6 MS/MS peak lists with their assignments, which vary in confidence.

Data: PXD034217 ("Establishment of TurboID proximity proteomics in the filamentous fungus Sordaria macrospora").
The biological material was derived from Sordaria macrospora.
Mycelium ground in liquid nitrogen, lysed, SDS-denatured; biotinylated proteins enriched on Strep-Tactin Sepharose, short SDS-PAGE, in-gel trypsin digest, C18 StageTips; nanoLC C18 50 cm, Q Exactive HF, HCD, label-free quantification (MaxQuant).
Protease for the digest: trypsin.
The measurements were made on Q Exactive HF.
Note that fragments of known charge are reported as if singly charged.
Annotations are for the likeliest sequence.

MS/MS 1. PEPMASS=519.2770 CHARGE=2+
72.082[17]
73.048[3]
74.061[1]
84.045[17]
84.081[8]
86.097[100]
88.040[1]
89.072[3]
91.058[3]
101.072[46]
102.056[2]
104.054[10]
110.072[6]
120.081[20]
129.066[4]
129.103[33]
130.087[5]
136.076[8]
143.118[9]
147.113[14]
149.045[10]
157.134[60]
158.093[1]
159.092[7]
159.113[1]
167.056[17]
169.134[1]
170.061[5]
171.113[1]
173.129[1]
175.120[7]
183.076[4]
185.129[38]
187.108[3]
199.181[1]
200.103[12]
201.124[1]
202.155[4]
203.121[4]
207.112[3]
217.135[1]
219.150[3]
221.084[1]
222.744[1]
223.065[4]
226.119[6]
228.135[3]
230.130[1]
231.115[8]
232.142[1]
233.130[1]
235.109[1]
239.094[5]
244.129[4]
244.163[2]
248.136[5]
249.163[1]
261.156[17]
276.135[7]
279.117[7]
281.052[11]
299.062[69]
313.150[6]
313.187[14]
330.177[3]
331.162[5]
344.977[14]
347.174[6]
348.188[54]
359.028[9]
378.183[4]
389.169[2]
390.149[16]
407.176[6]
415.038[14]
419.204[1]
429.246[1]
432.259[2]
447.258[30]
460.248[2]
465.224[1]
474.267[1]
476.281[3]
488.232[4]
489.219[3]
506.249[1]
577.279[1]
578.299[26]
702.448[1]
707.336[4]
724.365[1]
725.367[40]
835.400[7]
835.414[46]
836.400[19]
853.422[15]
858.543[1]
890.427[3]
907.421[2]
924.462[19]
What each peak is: 72.082: V immonium; 84.045: Q-NH3 immonium; 84.081: K-NH3 immonium; 86.097: L/I immonium; 101.072: Q immonium; 104.054: M immonium; 120.081: F immonium; 129.103: y1-H2O; 130.087: y1-NH3; 147.113: y1; 157.134: a2; 159.113: int(VS-CO); 185.129: b2; 187.108: int(VS); 200.103: int(AQ); 203.121: int(MV-CO); 231.115: int(MV); 244.129: y2-NH3; 261.156: y2; 276.135: int(QF); 279.117: int(FM); 313.187: b3; 330.177: y3-H2O; 331.162: y3-NH3; 347.174: int(AQF); 348.188: y3; 378.183: int(FMV); 407.176: int(QFM); 429.246: y4-H2O; 447.258: y4; 578.299: y5; 725.367: y6; 835.414: y7-H2O; 836.400: y7-NH3; 853.422: y7; 924.462: y8
Peptide matches:
#1 LAQFMVSNK 0.99

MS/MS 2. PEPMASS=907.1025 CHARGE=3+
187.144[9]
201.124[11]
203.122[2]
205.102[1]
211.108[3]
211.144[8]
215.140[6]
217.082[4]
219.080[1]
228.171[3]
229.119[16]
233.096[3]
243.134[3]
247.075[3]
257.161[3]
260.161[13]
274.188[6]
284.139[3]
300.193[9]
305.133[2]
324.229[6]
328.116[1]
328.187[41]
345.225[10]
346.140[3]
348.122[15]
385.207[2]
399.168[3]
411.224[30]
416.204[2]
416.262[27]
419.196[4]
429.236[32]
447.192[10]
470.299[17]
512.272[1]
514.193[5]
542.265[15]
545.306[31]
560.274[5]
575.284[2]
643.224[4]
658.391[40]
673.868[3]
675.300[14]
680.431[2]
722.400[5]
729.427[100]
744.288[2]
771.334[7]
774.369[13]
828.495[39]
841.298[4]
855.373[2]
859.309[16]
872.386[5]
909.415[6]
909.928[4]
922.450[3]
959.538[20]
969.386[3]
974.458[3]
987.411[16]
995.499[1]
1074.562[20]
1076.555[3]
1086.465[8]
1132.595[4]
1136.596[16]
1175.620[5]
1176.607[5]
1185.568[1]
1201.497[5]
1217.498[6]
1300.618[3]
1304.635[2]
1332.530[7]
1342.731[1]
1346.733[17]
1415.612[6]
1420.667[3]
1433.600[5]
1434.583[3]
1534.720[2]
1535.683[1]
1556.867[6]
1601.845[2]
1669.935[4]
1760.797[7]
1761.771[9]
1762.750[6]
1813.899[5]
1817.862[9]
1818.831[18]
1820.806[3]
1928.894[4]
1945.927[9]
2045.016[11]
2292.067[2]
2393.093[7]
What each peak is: 201.124: a2; 205.102: int(TM-CO); 211.108: b2-H2O; 215.140: int(LE-CO); 217.082: int(TD); 219.080: int(MD-CO); 228.171: int(VK); 229.119: b2; 233.096: int(TM); 243.134: int(LE); 247.075: int(MD); 257.161: y2-NH3; 274.188: y2; 284.139: int(PW); 300.193: a3; 328.187: b3; 345.225: y3; 348.122: int(TMD); 385.207: int(ALEA); 399.168: int(PWD); 411.224: b4-H2O; 416.262: y4; 429.236: b4; 447.192: int(VTMD); 514.193: int(PWDD); 542.265: b5-H2O; 545.306: y5; 560.274: b5; 658.391: y6; 675.300: b6; 729.427: y7; 744.288: int(PWDDET); 774.369: b7; 828.495: y8; 872.386: b15-NH3++; 909.415: y16++; 959.538: y9; 1074.562: y10; 1175.620: y11; 1300.618: b11; 1304.635: y12; 1534.720: y14; 1760.797: b15; 1817.862: y16; 1928.894: y17-NH3; 1945.927: y17; 2045.016: y18
Peptide matches:
#1 (+27.99)-SIVTMDVKPWDDETDMVALEAAVR 0.90

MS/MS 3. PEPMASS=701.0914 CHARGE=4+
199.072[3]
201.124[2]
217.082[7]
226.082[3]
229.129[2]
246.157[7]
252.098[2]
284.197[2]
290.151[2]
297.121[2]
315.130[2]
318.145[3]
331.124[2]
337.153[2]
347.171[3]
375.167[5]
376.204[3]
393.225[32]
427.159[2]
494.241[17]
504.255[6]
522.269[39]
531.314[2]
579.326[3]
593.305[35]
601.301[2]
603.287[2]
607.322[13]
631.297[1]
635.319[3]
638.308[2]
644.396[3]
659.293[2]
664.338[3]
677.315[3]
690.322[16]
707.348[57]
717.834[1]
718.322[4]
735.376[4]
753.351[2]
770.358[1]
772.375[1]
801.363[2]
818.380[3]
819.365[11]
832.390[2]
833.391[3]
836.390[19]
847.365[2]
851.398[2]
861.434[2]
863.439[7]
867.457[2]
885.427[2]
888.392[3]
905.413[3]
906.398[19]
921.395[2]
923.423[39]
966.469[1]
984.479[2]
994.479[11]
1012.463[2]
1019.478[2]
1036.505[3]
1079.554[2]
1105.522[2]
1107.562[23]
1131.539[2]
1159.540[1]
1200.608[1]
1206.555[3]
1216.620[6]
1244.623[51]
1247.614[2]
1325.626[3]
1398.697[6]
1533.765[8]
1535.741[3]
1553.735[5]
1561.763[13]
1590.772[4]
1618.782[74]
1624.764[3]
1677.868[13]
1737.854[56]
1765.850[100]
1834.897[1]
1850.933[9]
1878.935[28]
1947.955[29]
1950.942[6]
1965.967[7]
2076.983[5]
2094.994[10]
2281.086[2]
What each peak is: 199.072: int(SE-H2O); 201.124: int(LS); 217.082: int(SE); 229.129: y2-NH3; 246.157: y2; 284.197: b3; 297.121: int(ENA-H2O); 315.130: int(ENA); 318.145: int(PGY); 331.124: int(SEN); 375.167: int(PGYG); 393.225: y3; 504.255: y4-H2O; 522.269: y4; 579.326: a5; 593.305: y5; 607.322: b5; 635.319: int(PGYGFL); 664.338: b6; 690.322: y6-NH3; 707.348: y6; 735.376: b7; 772.375: b14-H2O++; 818.380: y7-H2O; 819.365: y7-NH3; 836.390: y7; 863.439: b8; 905.413: y8-H2O; 906.398: y8-NH3; 923.423: y8; 994.479: b9; 1019.478: y9-NH3; 1036.505: y9; 1107.562: b10; 1131.539: b21-H2O++; 1216.620: a11; 1244.623: b11; 1398.697: b13; 1533.765: a14; 1561.763: b14; 1618.782: b15; 1737.854: a16; 1765.850: b16; 1850.933: a17; 1878.935: b17; 1947.955: b18-H2O; 1965.967: b18; 2076.983: b19-H2O; 2094.994: b19
Peptide matches:
#1 IAVEH(+57.02)GAQMIHPGYGFLSENAEFAR 0.55
#2 IAVE(+57.02)HGAQMIHPGYGFLSENAEFAR 0.15
The site of the modification is ambiguous.

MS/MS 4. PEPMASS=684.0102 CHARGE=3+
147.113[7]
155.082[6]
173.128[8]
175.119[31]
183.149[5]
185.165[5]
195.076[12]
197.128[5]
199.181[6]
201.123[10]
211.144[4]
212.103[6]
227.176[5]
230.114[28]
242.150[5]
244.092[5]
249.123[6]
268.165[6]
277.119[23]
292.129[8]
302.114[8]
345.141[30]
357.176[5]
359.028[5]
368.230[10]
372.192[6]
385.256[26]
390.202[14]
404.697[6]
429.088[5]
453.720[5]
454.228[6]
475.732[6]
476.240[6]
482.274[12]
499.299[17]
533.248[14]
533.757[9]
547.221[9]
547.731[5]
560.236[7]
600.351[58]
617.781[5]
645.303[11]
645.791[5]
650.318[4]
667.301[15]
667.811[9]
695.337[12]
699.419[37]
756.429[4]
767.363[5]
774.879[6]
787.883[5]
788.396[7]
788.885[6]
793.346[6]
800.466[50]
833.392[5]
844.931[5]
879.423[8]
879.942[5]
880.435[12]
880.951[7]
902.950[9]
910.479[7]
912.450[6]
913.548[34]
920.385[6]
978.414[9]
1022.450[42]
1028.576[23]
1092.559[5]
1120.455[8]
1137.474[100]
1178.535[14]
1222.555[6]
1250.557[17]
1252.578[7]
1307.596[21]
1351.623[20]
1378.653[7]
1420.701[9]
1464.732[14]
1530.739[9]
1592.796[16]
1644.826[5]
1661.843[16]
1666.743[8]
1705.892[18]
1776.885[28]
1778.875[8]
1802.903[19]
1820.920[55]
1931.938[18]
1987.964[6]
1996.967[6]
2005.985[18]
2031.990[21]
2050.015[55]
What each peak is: 173.128: int(TV-CO); 175.119: y1; 183.149: int(PI-CO); 201.123: int(TV); 211.144: int(PI); 212.103: b2-H2O; 230.114: b2; 242.150: int(IQ); 244.092: int(QD); 345.141: b3; 357.176: int(QDI); 368.230: y3-NH3; 385.256: y3; 482.274: y4-NH3; 499.299: y4; 600.351: y5; 667.811: y12-NH3++; 699.419: y6; 788.396: y14-NH3++; 800.466: y7; 844.931: y15-NH3++; 913.548: y8; 1022.450: b9; 1028.576: y9; 1120.455: b10-NH3; 1137.474: b10; 1250.557: b11; 1252.578: y11; 1351.623: b12; 1464.732: y13; 1592.796: y14; 1705.892: y15; 1802.903: y16-H2O; 1820.920: y16; 1931.938: y17-NH3; 2050.015: prec
Peptide matches:
#1 TQDIQLVADDLTVTNPIR plus a calcium ion in place of two protons (+37.947 Da), site not determined 0.90

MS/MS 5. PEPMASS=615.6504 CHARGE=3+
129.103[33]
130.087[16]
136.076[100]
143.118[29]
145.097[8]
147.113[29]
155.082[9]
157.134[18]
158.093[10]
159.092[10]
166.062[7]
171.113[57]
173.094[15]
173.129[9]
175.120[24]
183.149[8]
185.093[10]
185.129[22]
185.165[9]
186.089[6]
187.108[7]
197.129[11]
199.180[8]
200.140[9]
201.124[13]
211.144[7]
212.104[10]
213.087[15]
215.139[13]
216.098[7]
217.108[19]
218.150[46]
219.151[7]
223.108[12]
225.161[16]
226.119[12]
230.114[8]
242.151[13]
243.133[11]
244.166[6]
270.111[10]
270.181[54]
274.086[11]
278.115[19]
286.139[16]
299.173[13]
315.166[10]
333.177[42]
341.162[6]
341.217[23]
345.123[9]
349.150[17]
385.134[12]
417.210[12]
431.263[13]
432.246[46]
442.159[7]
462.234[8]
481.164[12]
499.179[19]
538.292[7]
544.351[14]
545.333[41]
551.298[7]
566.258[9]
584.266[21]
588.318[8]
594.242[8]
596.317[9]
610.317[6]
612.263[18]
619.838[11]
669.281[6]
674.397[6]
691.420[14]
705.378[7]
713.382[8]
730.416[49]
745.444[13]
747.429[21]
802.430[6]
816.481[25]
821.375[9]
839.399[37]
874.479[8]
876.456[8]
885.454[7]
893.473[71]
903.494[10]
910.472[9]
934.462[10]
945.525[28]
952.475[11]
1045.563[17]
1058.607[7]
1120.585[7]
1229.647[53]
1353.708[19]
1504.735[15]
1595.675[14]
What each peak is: 129.103: y1-H2O; 130.087: y1-NH3; 136.076: Y immonium; 143.118: a2; 147.113: y1; 157.134: int(AL-CO); 158.093: int(NA-CO); 171.113: b2; 185.093: int(PD-CO); 185.129: int(AL); 186.089: int(NA); 200.140: y2-H2O; 201.124: y2-NH3; 213.087: int(PD); 218.150: y2; 219.151: y2 iso1; 242.151: int(AVA); 270.111: int(PDG); 270.181: b3; 278.115: int(YN); 286.139: int(VDA); 299.173: int(NAL); 315.166: y3-H2O; 333.177: y3; 341.217: b4; 349.150: int(YNA); 385.134: int(PDGN(+0.98)); 432.246: y4; 442.159: int(PDGN(+0.98)G); 462.234: int(IYNA); 499.179: int(PDGN(+0.98)GG); 545.333: y5; 610.317: b7; 713.382: y7-NH3; 730.416: y7; 821.375: b10-H2O; 839.399: b10; 876.456: y8-NH3; 893.473: y8; 934.462: b11-H2O; 952.475: b11; 1045.563: y10-H2O; 1120.585: y11; 1504.735: y15
Peptide matches:
#1 VAVAPDGN(+0.98)GGIYNALVDAK 0.95

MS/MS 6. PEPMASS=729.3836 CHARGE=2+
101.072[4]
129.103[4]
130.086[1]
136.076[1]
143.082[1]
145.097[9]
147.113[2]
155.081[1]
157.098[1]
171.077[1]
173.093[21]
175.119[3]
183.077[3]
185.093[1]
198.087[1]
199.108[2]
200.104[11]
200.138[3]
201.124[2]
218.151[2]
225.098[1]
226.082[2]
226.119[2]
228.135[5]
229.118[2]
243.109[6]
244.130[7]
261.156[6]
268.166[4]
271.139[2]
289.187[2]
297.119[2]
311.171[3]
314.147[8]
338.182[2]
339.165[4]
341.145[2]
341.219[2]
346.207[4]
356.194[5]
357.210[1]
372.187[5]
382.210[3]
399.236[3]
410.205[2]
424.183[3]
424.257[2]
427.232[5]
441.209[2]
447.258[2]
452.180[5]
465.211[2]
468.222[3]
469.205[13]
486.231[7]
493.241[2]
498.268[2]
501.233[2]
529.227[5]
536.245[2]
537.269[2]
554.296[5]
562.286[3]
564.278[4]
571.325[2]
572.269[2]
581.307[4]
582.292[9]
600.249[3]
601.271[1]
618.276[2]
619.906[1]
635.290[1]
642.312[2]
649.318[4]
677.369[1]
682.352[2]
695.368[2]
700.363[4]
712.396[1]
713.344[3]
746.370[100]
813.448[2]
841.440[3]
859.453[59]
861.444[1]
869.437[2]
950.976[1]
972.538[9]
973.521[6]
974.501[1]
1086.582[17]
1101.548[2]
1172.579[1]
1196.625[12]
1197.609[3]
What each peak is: 101.072: Q immonium; 129.103: y1-H2O; 130.086: y1-NH3; 143.082: int(AA); 145.097: a2; 147.113: y1; 155.081: b2-H2O; 157.098: int(PS-CO); 173.093: b2; 185.093: int(PS); 200.104: int(AQ); 200.138: y2-H2O; 201.124: y2-NH3; 218.151: y2; 226.119: b3-H2O; 228.135: int(NI); 243.109: int(QN); 244.130: b3; 271.139: int(AAQ); 289.187: y3; 314.147: int(AQN); 341.219: int(NII); 346.207: y4; 356.194: int(QNI); 372.187: b4; 427.232: int(AQNI); 447.258: y5; 468.222: b5-H2O; 469.205: b5-NH3; 486.231: b5; 529.227: int(PSS(+27.99)TGA); 562.286: y6; 581.307: b6-H2O; 582.292: b6-NH3; 649.318: y7; 695.368: b7-NH3; 712.396: b7; 746.370: y8; 841.440: y9-H2O; 859.453: y9; 972.538: y10; 1086.582: y11; 1196.625: y12-H2O; 1197.609: y12-NH3
Peptide matches:
#1 TAAQNIIPSS(+27.99)TGAAK 0.80
#2 TAAQNIIPS(+27.99)STGAAK 0.05
The site of the modification is ambiguous.